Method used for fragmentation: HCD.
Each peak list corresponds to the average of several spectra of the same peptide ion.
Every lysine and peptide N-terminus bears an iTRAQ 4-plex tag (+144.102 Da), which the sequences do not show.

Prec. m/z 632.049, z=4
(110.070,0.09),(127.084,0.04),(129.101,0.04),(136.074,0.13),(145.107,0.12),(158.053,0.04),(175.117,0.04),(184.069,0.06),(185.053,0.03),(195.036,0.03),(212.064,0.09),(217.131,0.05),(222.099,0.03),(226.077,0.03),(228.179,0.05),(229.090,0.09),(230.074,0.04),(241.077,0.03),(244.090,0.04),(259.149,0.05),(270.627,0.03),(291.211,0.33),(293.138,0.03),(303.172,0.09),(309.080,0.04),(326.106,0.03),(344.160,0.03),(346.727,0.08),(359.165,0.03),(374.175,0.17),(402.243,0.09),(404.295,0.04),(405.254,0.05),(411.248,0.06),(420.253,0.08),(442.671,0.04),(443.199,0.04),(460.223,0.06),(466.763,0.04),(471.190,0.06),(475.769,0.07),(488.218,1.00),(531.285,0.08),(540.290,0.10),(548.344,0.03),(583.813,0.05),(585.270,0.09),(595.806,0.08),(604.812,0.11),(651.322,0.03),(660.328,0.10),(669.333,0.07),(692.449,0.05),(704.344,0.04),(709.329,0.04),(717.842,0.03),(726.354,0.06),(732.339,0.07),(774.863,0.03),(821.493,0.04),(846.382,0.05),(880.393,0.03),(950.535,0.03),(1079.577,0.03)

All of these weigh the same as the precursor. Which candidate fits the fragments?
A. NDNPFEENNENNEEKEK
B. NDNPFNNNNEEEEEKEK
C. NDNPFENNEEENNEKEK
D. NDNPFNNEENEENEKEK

Pick B, NDNPFNNNNEEEEEKEK. Series b and y, matched ions: 13 for A, 19 for B, 11 for C and 12 for D.

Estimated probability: 0.99
Peak assignments: 291.211 [y1], 420.253 [y2], 692.449 [y3], 346.727 [y3 2+], 821.493 [y4], 411.248 [y4 2+], 950.535 [y5], 475.769 [y5 2+], 1079.577 [y6], 540.290 [y6 2+], 604.812 [y7 2+], 669.333 [y8 2+], 726.354 [y9 2+], 259.149 [b1], 374.175 [b2], 488.218 [b3], 585.270 [b4], 732.339 [b5], 846.382 [b6], 402.243 [y2-H2O], 466.763 [y5-H2O 2+], 531.285 [y6-H2O 2+], 595.806 [y7-H2O 2+], 660.328 [y8-H2O 2+], 717.842 [y9-NH3 2+], 774.863 [y10-NH3 2+], 471.190 [b3-NH3], 460.223 [a3], 704.344 [a5], 226.077 [internal-NE-H2O], 229.090 [internal-NN], 230.074 [internal-DN], 244.090 [internal-NE], 359.165 [internal-NPF], 145.107 [cleaved tag]